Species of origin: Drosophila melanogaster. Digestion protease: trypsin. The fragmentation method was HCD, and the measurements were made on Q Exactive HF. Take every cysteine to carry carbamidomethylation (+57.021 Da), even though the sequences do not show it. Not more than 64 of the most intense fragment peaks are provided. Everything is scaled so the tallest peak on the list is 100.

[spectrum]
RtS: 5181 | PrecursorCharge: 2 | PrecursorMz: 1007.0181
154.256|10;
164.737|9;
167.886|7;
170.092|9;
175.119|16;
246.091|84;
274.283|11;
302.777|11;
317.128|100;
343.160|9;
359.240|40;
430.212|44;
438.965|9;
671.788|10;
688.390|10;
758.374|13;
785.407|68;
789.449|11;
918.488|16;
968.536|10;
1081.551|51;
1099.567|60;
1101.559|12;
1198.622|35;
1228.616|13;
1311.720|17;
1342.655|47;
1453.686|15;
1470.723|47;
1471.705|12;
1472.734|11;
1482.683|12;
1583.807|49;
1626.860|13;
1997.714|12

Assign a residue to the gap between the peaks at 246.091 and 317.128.
A residue mass of 71.037, that of alanine (A), matches the observed gap of 71.037.

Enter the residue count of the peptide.
Residues: 17.

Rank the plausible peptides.
NMALLQNFYETTLDALR
Confidence: very likely

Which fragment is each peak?
| m/z | ion |
|---|---|
| 317.13 | b(3) |
| 246.09 | b(2) |
| 1081.55 | y(9) |
| 1583.81 | y(13) |
| 1342.66 | y(11) |
| 1470.72 | y(12) |
| 430.21 | b(4) |
| 359.24 | y(3) |
| 175.12 | y(1) |
| 918.49 | y(8) |
| 1453.69 | y(12)-NH3 |
| 1228.62 | y(10) |
| 789.45 | y(7) |

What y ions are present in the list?
y1, y3, y7, y8, y9, y10, y11, y12 and y13.

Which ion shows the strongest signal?
At m/z 317.128 the ion is b(3), which denotes the first 3 residues (NMA), charge 1+.

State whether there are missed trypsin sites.
It has none.